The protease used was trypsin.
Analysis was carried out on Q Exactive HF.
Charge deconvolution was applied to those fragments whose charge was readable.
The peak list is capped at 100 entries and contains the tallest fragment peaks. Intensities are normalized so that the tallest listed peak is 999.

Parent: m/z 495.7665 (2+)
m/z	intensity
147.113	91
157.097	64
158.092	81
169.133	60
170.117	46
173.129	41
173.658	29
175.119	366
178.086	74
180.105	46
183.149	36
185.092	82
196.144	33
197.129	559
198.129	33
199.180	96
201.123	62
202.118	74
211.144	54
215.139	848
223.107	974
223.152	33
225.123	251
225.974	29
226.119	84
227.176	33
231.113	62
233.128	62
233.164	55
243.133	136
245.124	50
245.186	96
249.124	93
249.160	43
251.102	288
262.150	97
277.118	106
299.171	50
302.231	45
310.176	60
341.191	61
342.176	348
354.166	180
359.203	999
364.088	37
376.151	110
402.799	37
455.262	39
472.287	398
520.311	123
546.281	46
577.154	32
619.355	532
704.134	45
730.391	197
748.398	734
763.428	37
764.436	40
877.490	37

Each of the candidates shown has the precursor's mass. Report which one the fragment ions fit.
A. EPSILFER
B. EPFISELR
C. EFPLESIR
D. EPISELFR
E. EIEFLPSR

Choose E, EIEFLPSR. Matched fragment ions of the b and y series: 2 for A, 2 for B, 2 for C, 2 for D and 7 for E.

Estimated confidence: 99%
Interpreted peaks:
175.12 y1
262.15 y2
359.20 y3
472.29 y4
619.36 y5
748.40 y6
243.13 b2
158.09 y1-NH3
245.12 y2-NH3
341.19 y3-H2O
342.18 y3-NH3
455.26 y4-NH3
730.39 y6-H2O
225.12 b2-H2O
354.17 b3-H2O
215.14 a2
157.10 int. PS-CO
183.15 int. LP-CO
185.09 int. PS
211.14 int. LP
249.12 int. EF-CO
277.12 int. EF